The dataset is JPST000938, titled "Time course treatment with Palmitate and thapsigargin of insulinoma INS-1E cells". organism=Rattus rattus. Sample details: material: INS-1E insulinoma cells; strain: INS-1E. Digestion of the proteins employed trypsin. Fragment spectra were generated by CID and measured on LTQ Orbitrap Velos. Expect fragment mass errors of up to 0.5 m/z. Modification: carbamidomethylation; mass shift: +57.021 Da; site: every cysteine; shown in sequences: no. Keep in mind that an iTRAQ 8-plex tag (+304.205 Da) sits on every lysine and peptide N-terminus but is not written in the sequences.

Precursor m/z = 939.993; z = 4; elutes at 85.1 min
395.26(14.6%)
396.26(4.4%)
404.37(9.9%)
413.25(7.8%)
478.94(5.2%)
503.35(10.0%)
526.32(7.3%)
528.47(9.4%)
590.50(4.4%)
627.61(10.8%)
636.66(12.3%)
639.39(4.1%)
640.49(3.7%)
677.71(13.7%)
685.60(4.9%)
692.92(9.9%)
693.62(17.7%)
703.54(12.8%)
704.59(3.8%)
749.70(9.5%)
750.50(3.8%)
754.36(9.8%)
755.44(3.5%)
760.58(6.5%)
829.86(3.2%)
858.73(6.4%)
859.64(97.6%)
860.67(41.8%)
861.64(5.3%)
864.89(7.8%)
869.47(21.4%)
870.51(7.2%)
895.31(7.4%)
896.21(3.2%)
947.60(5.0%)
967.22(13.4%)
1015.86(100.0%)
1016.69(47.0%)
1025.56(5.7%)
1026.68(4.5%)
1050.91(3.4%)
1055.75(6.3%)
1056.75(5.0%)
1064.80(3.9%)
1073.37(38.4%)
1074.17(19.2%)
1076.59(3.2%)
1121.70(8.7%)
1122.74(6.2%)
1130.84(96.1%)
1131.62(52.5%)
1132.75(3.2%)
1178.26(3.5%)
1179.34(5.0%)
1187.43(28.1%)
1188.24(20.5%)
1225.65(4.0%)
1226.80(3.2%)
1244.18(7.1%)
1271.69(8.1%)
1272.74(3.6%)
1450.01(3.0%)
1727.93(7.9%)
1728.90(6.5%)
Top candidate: VVSIGVPVSELLDDPSGPAGSLTSVEFCGGTHLR
Conf.: 99%
Modified residues: only the fixed ones | Formula: C157[13C]7H266N43[15N]O54S | Explained intensity: 66% | Bonds covered: 17 of 33 | Protein match: Alanine--tRNA ligase, cytoplasmic (Aars1, P50475) | Location: 696-729 | Residues whose order the peaks leave open: P7-V8, S9-E10, S16-G17, P18-V25, F27-G30, T31-R34
Peak labels: 404.37 [b1], 503.35 [b2], 526.32 [y4], 528.47 [b8 2+], 590.50 [b3], 636.66 [b10 2+], 677.71 [y20 3+], 685.60 [b4-H2O], 692.92 [b11 2+], 703.54 [b4], 704.59 [b4 isotope], 749.70 [b12 2+], 754.36 [y22 3+], 760.58 [b5], 859.64 [b6], 860.67 [b6 isotope], 895.31 [y17 2+], 947.60 [y8], 967.22 [y19 2+], 1015.86 [y20 2+], 1055.75 [b8], 1056.75 [b8 isotope], 1073.37 [y21 2+], 1076.59 [y9], 1121.70 [y22-H2O 2+], 1130.84 [y22 2+], 1178.26 [y23-H2O 2+], 1187.43 [y23 2+], 1271.69 [b10], 1272.74 [b10 isotope], 1450.01 [y28 2+], 1727.93 [b14], 1728.90 [b14 isotope]